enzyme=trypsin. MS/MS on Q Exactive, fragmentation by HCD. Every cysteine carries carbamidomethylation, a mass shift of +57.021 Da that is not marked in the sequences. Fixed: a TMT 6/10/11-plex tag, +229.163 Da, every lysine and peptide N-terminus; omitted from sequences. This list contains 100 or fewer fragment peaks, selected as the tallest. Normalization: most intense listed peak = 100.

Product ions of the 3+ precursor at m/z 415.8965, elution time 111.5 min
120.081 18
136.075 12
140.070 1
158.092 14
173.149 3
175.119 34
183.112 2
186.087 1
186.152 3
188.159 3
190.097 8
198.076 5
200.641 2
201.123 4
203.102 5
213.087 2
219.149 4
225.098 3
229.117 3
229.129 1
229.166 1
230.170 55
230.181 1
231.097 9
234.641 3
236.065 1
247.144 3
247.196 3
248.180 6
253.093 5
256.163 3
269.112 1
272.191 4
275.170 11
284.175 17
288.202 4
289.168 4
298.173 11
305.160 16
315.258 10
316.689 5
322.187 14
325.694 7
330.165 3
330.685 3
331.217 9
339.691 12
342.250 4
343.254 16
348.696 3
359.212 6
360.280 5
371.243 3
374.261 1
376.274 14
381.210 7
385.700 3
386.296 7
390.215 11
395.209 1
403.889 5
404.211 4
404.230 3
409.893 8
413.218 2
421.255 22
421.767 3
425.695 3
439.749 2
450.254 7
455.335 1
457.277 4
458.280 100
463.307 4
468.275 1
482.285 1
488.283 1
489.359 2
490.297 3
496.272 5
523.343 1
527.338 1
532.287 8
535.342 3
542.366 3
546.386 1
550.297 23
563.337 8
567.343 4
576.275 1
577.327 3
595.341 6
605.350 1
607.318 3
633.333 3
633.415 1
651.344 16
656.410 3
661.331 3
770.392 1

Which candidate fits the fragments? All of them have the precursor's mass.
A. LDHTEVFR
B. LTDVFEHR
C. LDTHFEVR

Select A (LDHTEVFR).

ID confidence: confident
Ion assignments: b2 (458.280) | intact tag (230.170) | y1 (175.119) | y4 (550.297) | y3 (421.255) | immonium F (120.081) | y5 (651.344) | b1 (343.254) | y2-NH3 (305.160) | y2 (322.187) | y1-NH3 (158.092) | b4-H2O²⁺ (339.691) | b3²⁺ (298.173) | a1 (315.258) | int TE (231.097) | p-H2O³⁺ (409.893) | y4-H2O (532.287) | b3 (595.341) | int TE-CO (203.102) | int DH (253.093) | b3-H2O²⁺ (289.168) | int VF-CO (219.149) | a3 (567.343) | b5-H2O²⁺ (404.211) | int EV-CO (201.123) | y5-H2O (633.333) | int VF (247.144) | b4²⁺ (348.696) | b3-H2O (577.327) | int TEV (330.165) | y6-H2O²⁺ (385.700) | int EV (229.117) | int DH-CO (225.098) | y3-NH3 (404.230) | b5²⁺ (413.218) | int TE-H2O (213.087) | y6-H2O (770.392)